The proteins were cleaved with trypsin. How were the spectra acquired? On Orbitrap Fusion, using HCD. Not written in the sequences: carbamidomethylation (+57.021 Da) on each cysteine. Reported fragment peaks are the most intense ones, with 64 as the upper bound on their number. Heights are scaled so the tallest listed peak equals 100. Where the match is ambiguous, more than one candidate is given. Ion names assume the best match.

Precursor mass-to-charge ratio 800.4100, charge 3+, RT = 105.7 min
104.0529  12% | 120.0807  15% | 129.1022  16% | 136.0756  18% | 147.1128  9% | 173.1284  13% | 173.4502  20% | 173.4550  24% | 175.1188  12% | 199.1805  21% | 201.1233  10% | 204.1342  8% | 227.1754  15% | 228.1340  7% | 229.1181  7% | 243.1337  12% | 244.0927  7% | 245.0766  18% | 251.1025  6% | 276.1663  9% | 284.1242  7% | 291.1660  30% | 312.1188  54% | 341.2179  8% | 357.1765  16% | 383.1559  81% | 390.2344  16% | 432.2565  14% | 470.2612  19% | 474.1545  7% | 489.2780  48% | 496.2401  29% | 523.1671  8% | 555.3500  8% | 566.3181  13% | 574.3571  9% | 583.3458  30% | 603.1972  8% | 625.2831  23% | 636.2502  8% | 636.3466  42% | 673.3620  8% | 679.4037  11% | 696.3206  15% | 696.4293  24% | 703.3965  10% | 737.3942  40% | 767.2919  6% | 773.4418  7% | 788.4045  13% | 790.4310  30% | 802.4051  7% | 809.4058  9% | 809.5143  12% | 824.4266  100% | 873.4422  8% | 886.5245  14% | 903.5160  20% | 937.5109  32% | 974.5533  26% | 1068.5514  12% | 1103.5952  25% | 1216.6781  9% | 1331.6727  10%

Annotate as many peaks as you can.
- 175.1188: y1
- 276.1663: y2
- 432.2565: y4
- 489.2780: y5
- 636.3466: y6
- 737.3942: y7
- 824.4266: y8
- 937.5109: y9
- 1068.5514: y10
- 227.1754: b2
- 470.2612: b4
- 583.3458: b5
- 696.4293: b6
- 809.5143: b7
- 1331.6727: b11
- 566.3181: b5-NH3
- 679.4037: b6-NH3
- 199.1805: a2
- 555.3500: a5
- 173.1284: int LS-CO
- 201.1233: int LS
- 228.1340: int NL
- 229.1181: int ID
- 243.1337: int IE
- 244.0927: int EN
- 245.0766: int DE
- 341.2179: int NLI
- 357.1765: int IEN
- 523.1671: int DYDE
- 104.0529: imm(M)
- 120.0807: imm(F)
- 136.0756: imm(Y)

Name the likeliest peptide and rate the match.
LIENLIIDYDEMLSTFGGVTR [99%]

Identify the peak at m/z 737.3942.
m/z 737.3942 represents y7, namely the last 7 residues (TFGGVTR), charge 1+.

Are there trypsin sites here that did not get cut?
The peptide contains none.

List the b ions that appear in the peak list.
b2, b4, b5, b6, b7 and b11.

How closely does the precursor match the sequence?
The theoretical value, m/z 800.4103, yields a relative error of -0.4 ppm.